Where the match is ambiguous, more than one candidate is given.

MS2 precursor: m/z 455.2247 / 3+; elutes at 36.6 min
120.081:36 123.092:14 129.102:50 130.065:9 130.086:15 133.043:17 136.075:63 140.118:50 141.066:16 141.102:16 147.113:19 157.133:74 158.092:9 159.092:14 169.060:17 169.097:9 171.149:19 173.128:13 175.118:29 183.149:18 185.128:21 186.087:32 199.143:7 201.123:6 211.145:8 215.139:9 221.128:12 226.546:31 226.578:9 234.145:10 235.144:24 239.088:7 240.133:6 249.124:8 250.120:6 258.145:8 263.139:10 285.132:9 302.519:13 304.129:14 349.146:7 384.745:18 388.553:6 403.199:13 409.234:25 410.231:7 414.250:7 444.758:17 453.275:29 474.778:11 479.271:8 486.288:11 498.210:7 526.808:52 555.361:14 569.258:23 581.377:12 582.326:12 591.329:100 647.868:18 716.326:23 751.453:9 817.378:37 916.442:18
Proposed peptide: ANYVVTFC(cam)PHR (prob. 99%)
Modified residues: carbamidomethylation on C8
Mass error: +1.5 ppm
Share of listed intensity explained: 28%
Bond coverage: 8 of 10
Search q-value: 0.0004
Measured neutral mass: 1362.652 Da
Order not fixed by the main ion series: A1-N2, P9-H10
What each peak is: 120.081: immonium F; 133.043: immonium C(cam); 136.075: immonium Y; 158.092: a2+; 169.060: b2-NH3+; 175.118: y1+; 186.087: b2+; 285.132: y4++; 349.146: b3+; 409.234: y3+; 569.258: y4+; 716.326: y5+; 817.378: y6+; 916.442: y7+

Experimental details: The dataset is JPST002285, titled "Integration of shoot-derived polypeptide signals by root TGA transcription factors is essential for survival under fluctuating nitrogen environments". Organism: Arabidopsis thaliana. The sample was digested using trypsin. The instrument in this experiment was Orbitrap Exploris 480; ions were fragmented by HCD.